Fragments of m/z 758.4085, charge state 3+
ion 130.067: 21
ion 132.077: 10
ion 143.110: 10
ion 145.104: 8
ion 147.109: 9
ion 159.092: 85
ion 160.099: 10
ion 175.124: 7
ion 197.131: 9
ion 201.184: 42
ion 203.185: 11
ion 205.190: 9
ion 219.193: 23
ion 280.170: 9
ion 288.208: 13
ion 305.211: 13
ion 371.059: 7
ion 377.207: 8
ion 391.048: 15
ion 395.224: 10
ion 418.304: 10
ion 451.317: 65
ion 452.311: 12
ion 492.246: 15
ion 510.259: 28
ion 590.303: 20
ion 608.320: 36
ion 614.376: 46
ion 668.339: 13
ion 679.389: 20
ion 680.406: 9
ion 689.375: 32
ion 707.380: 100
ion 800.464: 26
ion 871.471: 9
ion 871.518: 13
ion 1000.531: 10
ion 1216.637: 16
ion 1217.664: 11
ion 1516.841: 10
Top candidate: (+304.21)-SESVPPVTDWAWYK(+304.21) (highly likely)
Molecular formula: C93[13C]14H157N23[15N]2O29; Calculated monoisotopic mass: 2272.1989 Da; Precursor error: +2.1 ppm; Matched intensity: 59%; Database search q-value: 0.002; Organism: Homo sapiens; Precursor neutral mass: 2272.204 Da
What each peak is:
* 159.092 = imm. W
* 305.211 = tag ion
* 451.317 = y1
* 510.259 = int(PPVTD)
* 590.303 = b3-18
* 608.320 = b3
* 614.376 = y2
* 679.389 = a4
* 689.375 = b4-18
* 707.380 = b4
* 800.464 = y3
* 1216.637 = b9

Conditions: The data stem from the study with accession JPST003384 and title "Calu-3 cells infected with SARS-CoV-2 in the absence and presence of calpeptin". The sample originates from Homo sapiens. Experimental condition: strain: Calu-3; material: cells. Digestion: trypsin. Instrument used: TripleTOF 5600.